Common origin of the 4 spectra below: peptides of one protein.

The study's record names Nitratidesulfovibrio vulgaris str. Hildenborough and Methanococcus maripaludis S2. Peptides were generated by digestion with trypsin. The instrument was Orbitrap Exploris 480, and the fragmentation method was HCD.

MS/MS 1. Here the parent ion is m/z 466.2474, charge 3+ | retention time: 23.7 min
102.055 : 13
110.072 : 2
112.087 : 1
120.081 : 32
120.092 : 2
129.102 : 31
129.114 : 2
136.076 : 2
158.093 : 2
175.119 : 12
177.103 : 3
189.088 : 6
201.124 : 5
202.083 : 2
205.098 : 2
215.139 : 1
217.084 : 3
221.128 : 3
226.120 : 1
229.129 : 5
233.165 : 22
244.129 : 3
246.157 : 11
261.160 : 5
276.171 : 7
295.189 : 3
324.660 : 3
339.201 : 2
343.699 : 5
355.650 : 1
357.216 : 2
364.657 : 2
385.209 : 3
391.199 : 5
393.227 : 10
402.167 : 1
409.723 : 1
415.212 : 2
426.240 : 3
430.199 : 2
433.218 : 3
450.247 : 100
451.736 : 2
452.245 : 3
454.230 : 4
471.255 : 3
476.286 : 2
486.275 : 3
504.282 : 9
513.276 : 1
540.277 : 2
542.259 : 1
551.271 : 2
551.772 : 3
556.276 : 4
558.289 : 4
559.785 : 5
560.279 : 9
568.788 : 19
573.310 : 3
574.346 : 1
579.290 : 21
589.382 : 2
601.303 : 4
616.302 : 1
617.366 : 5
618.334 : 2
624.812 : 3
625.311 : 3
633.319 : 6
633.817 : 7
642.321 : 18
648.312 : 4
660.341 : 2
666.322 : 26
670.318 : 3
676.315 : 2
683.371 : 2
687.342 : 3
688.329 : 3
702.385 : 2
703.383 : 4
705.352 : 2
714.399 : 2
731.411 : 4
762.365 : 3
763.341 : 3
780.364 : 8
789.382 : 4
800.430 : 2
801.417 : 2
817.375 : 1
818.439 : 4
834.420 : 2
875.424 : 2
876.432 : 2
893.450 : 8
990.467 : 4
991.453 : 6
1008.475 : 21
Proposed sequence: LFKDLNSEGFAR (near certain)
Labelled peaks: y1 (175.119), y2 (246.157), y3 (393.227), y4 (450.247), y5 (579.290), y6 (666.322), y7 (780.364), y8 (893.450), y9 (1008.475), y10^2 (568.788), y11^2 (642.321), b2 (261.160), b4 (504.282), b5 (617.366), b6 (731.411), b7 (818.439), b7^2 (409.723), y1-NH3 (158.093), y2-NH3 (229.129), y4-NH3 (433.218), y6-H2O (648.312), y6-H2O^2 (324.660), y7-NH3 (763.341), y9-H2O (990.467), y9-NH3 (991.453), y10-H2O^2 (559.785), y10-NH3^2 (560.279), y11-H2O^2 (633.319), b4-H2O (486.275), b4-NH3^2 (244.129), b7-H2O (800.430), b7-NH3 (801.417), a2 (233.165), a4 (476.286), internal-GF-CO (177.103), internal-SE-CO (189.088), internal-NS (202.083), internal-GF (205.098), internal-SE (217.084), internal-FK (276.171), internal-KDL (357.216), internal-FKD (391.199), internal-KDLN (471.255), Imm-E (102.055), Imm-R-NH3 (112.087), Imm-F (120.081), Imm-R (129.114), y11-H2O^2 M+1 (633.817)

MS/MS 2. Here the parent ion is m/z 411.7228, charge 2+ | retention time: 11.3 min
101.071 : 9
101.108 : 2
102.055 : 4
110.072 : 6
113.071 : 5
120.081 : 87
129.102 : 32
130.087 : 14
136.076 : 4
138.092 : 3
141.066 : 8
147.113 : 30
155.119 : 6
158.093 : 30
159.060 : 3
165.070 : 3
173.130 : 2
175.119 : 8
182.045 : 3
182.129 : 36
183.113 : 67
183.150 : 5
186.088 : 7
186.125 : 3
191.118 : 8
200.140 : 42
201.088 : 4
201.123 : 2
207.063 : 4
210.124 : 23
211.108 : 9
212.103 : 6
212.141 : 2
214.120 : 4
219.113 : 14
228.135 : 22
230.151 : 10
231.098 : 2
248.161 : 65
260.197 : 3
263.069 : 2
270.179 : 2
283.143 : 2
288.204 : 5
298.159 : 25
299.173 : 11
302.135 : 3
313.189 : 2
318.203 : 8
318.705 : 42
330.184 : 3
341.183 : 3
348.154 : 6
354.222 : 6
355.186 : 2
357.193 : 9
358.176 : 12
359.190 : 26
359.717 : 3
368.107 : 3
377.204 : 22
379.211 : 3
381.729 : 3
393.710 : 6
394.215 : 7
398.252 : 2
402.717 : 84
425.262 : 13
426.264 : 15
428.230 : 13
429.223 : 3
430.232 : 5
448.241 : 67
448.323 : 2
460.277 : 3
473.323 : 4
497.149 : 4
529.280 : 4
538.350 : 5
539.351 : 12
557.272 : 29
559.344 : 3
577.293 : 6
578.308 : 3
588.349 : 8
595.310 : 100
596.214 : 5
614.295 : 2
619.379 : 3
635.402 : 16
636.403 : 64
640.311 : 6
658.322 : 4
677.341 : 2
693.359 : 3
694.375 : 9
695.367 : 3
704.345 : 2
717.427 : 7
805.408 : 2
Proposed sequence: QVFAETK (near certain)
Labelled peaks: y1 (147.113), y2 (248.161), y3 (377.204), y4 (448.241), y5 (595.310), y5^2 (298.159), y6 (694.375), b2 (228.135), y1-H2O (129.102), y1-NH3 (130.087), y2-H2O (230.151), y3-H2O (359.190), y4-H2O (430.232), b2-H2O (210.124), b2-NH3 (211.108), b3-H2O (357.193), b3-NH3 (358.176), b4-H2O (428.230), b5-H2O (557.272), b6-H2O (658.322), a1 (101.071), a2 (200.140), p-H2O^2 (402.717), internal-FA-CO (191.118), internal-AE (201.088), internal-FA (219.113), internal-ET (231.098), internal-AET (302.135), internal-FAE (348.154), Imm-K (101.108), Imm-E (102.055), Imm-F (120.081)

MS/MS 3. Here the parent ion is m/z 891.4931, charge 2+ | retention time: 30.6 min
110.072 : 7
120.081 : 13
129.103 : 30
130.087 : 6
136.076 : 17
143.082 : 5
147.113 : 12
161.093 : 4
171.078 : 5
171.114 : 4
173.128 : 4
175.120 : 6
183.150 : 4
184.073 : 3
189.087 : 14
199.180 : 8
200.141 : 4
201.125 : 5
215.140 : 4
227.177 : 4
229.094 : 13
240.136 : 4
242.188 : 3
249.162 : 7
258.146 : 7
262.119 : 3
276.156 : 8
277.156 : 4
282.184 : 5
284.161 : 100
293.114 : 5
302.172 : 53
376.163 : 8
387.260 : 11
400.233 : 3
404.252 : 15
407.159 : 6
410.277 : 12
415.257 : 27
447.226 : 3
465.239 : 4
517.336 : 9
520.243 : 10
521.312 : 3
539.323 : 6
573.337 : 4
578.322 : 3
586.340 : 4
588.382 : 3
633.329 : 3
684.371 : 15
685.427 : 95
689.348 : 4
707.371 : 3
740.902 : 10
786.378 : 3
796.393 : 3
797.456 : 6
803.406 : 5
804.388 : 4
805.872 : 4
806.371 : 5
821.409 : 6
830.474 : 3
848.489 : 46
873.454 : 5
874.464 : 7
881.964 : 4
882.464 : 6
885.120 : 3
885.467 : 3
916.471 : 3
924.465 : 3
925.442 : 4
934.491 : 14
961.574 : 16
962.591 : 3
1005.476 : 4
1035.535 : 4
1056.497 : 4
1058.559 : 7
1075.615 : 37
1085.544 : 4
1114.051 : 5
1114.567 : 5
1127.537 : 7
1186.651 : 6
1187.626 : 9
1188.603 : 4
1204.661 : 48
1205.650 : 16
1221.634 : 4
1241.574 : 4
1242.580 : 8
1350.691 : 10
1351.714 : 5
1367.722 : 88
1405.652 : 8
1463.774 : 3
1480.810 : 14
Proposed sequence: STLIYENLYPALKEK (near certain)
Labelled peaks: y1 (147.113), y2 (276.156), y3 (404.252), y4 (517.336), y6 (685.427), y7 (848.489), y8 (961.574), y9 (1075.615), y10 (1204.661), y11 (1367.722), y11^2 (684.371), y12 (1480.810), y12^2 (740.902), y13^2 (797.456), b2 (189.087), b3 (302.172), b4 (415.257), b5 (578.322), b7 (821.409), b8 (934.491), y1-H2O (129.103), y1-NH3 (130.087), y2-H2O (258.146), y7-H2O (830.474), y10-H2O (1186.651), y10-NH3 (1187.626), y11-NH3 (1350.691), y12-NH3 (1463.774), b2-H2O (171.078), b3-H2O (284.161), b6-H2O (689.348), a2 (161.093), a4 (387.260), internal-LI-CO (199.180), internal-TL (215.140), internal-LI (227.177), internal-LK (242.188), internal-IY-CO (249.162), internal-IY (277.156), internal-PAL (282.184), internal-YE (293.114), internal-YEN (407.159), internal-PALK (410.277), internal-IYEN (520.243), internal-PALKE (539.323), Imm-Y (136.076)

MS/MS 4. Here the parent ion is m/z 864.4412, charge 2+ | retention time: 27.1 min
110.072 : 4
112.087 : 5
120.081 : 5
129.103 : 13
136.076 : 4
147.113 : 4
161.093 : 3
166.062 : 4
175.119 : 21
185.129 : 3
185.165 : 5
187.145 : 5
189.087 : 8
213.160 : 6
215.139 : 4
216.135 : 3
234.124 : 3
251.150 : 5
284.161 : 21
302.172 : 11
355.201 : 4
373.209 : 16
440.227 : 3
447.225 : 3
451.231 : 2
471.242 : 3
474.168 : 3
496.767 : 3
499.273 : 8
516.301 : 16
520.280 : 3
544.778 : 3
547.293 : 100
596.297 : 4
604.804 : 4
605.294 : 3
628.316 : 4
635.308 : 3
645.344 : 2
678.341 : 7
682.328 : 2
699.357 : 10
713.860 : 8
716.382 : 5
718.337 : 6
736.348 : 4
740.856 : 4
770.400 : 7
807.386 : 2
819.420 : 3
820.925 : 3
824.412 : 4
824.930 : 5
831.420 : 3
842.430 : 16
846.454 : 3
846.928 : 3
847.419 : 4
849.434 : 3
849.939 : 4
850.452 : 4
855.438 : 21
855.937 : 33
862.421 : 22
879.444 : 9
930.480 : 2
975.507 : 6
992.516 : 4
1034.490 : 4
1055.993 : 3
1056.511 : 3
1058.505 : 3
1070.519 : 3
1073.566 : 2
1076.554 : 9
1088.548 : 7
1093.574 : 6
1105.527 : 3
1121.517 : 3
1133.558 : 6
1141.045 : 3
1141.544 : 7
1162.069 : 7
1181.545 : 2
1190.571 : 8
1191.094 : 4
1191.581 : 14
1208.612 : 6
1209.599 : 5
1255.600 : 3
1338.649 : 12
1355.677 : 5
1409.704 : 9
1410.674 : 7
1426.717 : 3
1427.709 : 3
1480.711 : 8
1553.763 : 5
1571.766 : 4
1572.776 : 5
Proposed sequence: STIAFDTIYAEGQRR (near certain)
Labelled peaks: y1 (175.119), y4 (516.301), y5 (645.344), y6 (716.382), y7 (879.444), y7^2 (440.227), y8^2 (496.767), y9 (1093.574), y9^2 (547.293), y10 (1208.612), y10^2 (604.804), y11 (1355.677), y11^2 (678.341), y12 (1426.717), y12^2 (713.860), y13^2 (770.400), y14^2 (820.925), b2 (189.087), b3 (302.172), b4 (373.209), b5 (520.280), b6 (635.308), b7 (736.348), b8 (849.434), b14 (1553.763), y4-NH3 (499.273), y5-NH3 (628.316), y6-NH3 (699.357), y7-NH3 (862.421), y8-NH3 (975.507), y9-NH3 (1076.554), y10-NH3 (1191.581), y10-NH3^2 (596.297), y11-NH3 (1338.649), b3-H2O (284.161), b4-H2O (355.201), b7-H2O (718.337), b8-H2O (831.420), a2 (161.093), p-H2O^2 (855.438), p-NH3^2 (855.937), internal-IA (185.129), internal-TI-CO (187.145), internal-TI (215.139), internal-IAFD (447.225), Imm-R-NH3 (112.087), Imm-F (120.081), Imm-Y (136.076), y12 M+1 (1427.709)

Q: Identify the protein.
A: UvrABC system protein A (uvrA, Q6LZA0, Methanococcus maripaludis).

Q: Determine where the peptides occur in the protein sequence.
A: STIAFDTIYAEGQRR (38-52), LFKDLNSEGFAR (164-175), STLIYENLYPALKEK (644-658), QVFAETK (721-727).

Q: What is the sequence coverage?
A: Covered residues: 49/951 (5%).